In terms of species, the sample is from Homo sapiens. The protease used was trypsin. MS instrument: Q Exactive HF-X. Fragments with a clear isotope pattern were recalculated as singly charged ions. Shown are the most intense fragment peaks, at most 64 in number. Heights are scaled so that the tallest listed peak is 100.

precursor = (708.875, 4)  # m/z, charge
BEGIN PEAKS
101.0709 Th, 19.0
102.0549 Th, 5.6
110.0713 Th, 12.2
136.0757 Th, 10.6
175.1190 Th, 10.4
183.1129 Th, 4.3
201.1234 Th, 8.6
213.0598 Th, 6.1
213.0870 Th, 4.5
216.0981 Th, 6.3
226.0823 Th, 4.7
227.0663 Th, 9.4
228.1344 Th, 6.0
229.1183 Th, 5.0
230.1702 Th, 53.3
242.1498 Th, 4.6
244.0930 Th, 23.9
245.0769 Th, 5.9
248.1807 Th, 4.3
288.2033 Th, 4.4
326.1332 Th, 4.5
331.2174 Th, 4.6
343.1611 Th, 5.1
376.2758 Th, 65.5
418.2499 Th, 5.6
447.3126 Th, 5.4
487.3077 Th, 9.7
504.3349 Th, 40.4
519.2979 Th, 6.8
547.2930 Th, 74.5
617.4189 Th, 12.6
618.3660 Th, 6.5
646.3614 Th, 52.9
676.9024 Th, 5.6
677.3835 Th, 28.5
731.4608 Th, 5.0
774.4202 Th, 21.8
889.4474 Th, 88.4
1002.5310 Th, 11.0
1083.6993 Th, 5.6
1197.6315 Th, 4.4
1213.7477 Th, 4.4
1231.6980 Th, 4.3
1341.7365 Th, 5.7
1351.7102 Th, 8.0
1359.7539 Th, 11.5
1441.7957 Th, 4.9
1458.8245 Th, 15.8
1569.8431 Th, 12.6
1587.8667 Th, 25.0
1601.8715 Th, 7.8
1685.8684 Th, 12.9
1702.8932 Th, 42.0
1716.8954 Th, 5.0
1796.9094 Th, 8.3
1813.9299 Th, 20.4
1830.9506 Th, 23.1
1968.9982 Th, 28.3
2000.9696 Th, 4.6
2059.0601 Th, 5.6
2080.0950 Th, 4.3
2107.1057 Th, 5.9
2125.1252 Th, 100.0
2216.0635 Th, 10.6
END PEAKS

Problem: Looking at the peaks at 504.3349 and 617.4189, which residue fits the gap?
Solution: The observed gap, 113.0840, agrees with the residue mass of leucine or isoleucine (L/I), 113.0841.

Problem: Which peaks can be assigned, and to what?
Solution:
- y_1, 376.28
- y_2, 504.33
- y_3, 617.42
- y_4, 731.46
- y_8, 1231.70
- y_9, 1359.75
- y_10, 1458.82
- y_11, 1587.87
- y_12, 1702.89
- y_13, 1830.95
- y_15, 2059.06
- b_1, 331.22
- b_2, 418.25
- b_3, 547.29
- b_4, 646.36
- b_5, 774.42
- b_6, 889.45
- b_7, 1002.53
- b_15, 2000.97
- b_17, 2216.06
- y_2-NH3, 487.31
- y_9-H2O, 1341.74
- y_10-NH3, 1441.80
- y_11-H2O, 1569.84
- y_12-NH3, 1685.87
- y_13-NH3, 1813.93
- a_3, 519.30
- a_4, 618.37
- int. EV-CO, 201.12
- int. NT, 216.10
- int. DE-H2O, 227.07
- int. VQ, 228.13
- int. EV, 229.12
- int. LQ, 242.15
- int. QD, 244.09
- int. DE, 245.08
- int. VQD, 343.16
- immonium Q, 101.07
- immonium E, 102.05
- cleaved tag, 230.17

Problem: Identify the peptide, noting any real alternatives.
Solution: [+229.1629]-TSEVQDLQDEVQRENTNLQK[+229.1629] (0.99)

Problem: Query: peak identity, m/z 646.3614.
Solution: m/z 646.3614 is due to b_4, that is, the first 4 residues (TSEV), charge 1+.

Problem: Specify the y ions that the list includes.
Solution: y1, y2, y3, y4, y8, y9, y10, y11, y12, y13 and y15.